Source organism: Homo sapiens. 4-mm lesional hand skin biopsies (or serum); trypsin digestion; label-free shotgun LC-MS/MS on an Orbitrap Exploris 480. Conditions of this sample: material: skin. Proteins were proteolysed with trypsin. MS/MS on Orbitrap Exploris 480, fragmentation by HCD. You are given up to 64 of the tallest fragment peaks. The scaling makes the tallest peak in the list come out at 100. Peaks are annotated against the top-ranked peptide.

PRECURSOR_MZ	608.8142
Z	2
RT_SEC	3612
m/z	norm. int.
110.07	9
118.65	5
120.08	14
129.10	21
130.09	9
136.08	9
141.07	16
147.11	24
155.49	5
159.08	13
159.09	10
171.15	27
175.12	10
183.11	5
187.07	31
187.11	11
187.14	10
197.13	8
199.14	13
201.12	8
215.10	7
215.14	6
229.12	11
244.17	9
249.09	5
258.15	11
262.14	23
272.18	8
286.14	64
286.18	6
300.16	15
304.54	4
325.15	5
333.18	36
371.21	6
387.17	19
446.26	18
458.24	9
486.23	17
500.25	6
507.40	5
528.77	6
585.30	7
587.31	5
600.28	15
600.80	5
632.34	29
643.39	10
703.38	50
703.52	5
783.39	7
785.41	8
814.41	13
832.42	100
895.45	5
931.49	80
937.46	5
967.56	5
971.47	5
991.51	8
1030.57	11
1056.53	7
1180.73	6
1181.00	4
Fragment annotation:
147.11  y1
262.14  y2
333.18  y3
446.26  y4
632.34  y5
703.38  y6
832.42  y7
931.49  y8
1030.57  y9
187.07  b2
286.14  b3
129.10  y1-18
130.09  y1-17
814.41  y7-18
159.08  a2
258.15  a3
171.15  internal VV-28
187.11  internal DV-28
199.14  internal VV
201.12  internal VE-28
215.10  internal DV
229.12  internal VE
371.21  internal AWI
387.17  internal EAW
486.23  internal VEAW
500.25  internal EAWI
159.09  imm. W
Best candidate: ADVVEAWIADK [99%]
Mass error: +0.2 ppm | Explained intensity: 71% | Order not fixed by the main ion series: A1-D2